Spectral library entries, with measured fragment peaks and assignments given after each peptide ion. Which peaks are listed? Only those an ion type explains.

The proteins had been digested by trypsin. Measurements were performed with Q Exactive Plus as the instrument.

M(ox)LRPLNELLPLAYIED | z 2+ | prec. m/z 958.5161
<pre>
134.044,33 y1
136.076,97 Y immonium
183.149,204 int(PL-CO)
207.112,21 int(AY-CO)
211.144,263 int(PL)
215.138,59 int(EL-CO)
235.107,63 int(AY)
243.133,120 int(EL)
245.077,183 y2-H2O
249.160,108 int(YI-CO)
263.087,70 y2
277.154,60 int(YI)
282.181,410 int(PLA)
324.229,11 int(LLP)
348.192,40 int(LAY)
376.172,51 y3
406.197,16 int(YIE)
445.244,196 int(PLAY)
492.272,63 b8 2+
548.814,77 b9 2+
558.326,78 int(PLAYI)
597.340,89 b10 2+
687.367,47 int(PLAYIE)
689.403,40 b12 2+
741.408,13 b6
802.392,14 y7-H2O
820.414,96 y7
870.449,134 b7
919.532,41 b8-CH4SO
983.533,227 b8
1032.619,172 b9-CH4SO
1068.621,222 a9
1078.604,21 b9-H2O
1096.617,1000 b9
1278.755,34 a11
1306.751,81 b11
1313.793,89 b12-CH4SO
1349.789,58 a12
1377.796,215 b12
1476.854,44 b13-CH4SO
1512.851,39 a13
1540.854,117 b13
</pre>
Estimated confidence: good

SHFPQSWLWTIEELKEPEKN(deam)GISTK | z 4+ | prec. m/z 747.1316
<pre>
215.139,158 int(TI)
225.098,883 b2
226.118,134 int(PQ)
242.185,89 int(LK)
243.133,121 int(IE)
246.123,77 int(SW-CO)
248.159,103 y2
259.092,143 int(EE)
270.123,88 int(WT-H2O)
272.174,92 int(WL-CO)
274.118,108 int(SW)
288.133,78 int(WT)
300.170,82 int(WL)
313.151,147 int(PQS)
335.192,276 y3
344.179,87 int(TIE)
354.157,98 b3-H2O
355.197,90 int(KEP)
372.167,1000 b3
473.226,133 int(TIEE)
499.228,91 int(PQSW)
505.298,575 y5
597.273,222 b5
612.314,127 int(PQSWL)
620.323,469 y6
666.299,227 b6-H2O
684.310,274 b6
737.395,98 y13 2+
792.906,90 y14-H2O 2+
801.912,184 y14 2+
852.378,219 b7-H2O
858.453,251 y15 2+
870.387,624 b7
908.979,429 y16 2+
955.471,111 a8
956.497,102 y9-H2O
965.454,146 b8-H2O
974.514,936 y9
983.472,647 b8
1002.019,313 y17 2+
1058.561,46 y18 2+
1085.544,202 y10-H2O
1103.560,344 y10
1169.553,99 b9
1231.648,258 y11
1252.590,113 b10-H2O
1270.605,96 b10
1344.734,112 y12
1473.789,76 y13
1602.817,80 y14
</pre>
Estimated confidence: firm